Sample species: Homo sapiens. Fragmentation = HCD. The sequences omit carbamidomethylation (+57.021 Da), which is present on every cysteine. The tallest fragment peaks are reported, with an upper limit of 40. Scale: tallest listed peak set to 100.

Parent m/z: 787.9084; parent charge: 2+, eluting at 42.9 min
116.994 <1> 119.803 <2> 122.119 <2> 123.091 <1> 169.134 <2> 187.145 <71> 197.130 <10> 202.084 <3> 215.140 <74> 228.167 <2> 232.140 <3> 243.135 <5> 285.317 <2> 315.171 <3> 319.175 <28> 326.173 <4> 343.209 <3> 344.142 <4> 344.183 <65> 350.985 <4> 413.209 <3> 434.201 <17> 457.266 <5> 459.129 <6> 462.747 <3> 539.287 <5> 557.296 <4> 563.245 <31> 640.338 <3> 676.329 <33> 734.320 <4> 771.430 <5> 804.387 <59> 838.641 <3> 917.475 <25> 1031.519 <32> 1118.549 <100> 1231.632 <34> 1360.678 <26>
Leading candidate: TLEISNIQIEDSGR, 0.99
Molecular formula: C65H111N19O26
Theoretical neutral mass: 1573.7948 Da
Error: +4.7 ppm
Share of listed intensity explained: 92%
Bonds covered: 11 of 13
Neutral mass: 1573.802 Da
Residues whose order the peaks leave open: T1-L2, G13-R14
Peak assignments: 187.145 -> a2 | 197.130 -> b2-18 | 202.084 -> int. SN | 215.140 -> b2 | 232.140 -> y2 | 243.135 -> int. LE | 319.175 -> y3 | 326.173 -> b3-18 | 344.183 -> b3 | 434.201 -> y4 | 457.266 -> b4 | 563.245 -> y5 | 640.338 -> b6-18 | 676.329 -> y6 | 771.430 -> b7 | 804.387 -> y7 | 917.475 -> y8 | 1031.519 -> y9 | 1118.549 -> y10 | 1231.632 -> y11 | 1360.678 -> y12